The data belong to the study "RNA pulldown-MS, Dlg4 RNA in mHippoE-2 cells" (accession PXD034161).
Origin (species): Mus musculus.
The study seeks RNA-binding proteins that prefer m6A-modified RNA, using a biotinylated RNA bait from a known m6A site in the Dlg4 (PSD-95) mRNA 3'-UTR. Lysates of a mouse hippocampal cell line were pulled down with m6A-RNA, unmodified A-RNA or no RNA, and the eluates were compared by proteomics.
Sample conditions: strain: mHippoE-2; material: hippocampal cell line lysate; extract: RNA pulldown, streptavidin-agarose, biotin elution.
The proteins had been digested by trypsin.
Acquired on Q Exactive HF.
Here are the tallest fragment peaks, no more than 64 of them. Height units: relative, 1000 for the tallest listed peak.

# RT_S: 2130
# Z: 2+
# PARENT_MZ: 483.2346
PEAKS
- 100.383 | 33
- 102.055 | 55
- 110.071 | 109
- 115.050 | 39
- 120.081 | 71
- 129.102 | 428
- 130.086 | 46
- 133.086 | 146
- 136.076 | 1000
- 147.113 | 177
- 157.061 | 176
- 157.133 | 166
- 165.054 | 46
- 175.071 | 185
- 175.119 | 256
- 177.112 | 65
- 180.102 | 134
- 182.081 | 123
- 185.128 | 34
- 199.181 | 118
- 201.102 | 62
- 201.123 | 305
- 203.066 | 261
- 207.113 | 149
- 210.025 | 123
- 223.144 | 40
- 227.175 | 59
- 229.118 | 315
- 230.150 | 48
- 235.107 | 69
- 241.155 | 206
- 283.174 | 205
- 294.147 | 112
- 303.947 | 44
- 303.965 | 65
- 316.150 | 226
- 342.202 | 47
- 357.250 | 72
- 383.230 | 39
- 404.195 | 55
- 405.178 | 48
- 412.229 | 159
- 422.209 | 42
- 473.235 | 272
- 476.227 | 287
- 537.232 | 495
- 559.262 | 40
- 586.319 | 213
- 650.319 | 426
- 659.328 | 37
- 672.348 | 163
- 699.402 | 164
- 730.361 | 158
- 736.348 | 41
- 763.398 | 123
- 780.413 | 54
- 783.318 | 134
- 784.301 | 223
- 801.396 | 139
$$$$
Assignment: SDLIDQM(+15.99)K
Estimated probability: 0.99
PTMs: oxidation on M7
Precursor mass error: +1.1 ppm
Backbone bonds with an ion: 6 of 7
Organism: Mus musculus
Measured neutral mass: 964.455 Da
Residues the ladder does not order: S1-D2
Marked peaks:
m/z 147.11: y1
m/z 294.15: y2
m/z 422.21: y3
m/z 537.23: y4
m/z 650.32: y5
m/z 763.40: y6
m/z 203.07: b2
m/z 316.15: b3
m/z 129.10: y1-18
m/z 130.09: y1-17
m/z 230.15: y2-64
m/z 404.20: y3-18
m/z 405.18: y3-17
m/z 473.24: y4-64
m/z 586.32: y5-64
m/z 699.40: y6-64
m/z 175.07: a2
m/z 342.20: internal DLI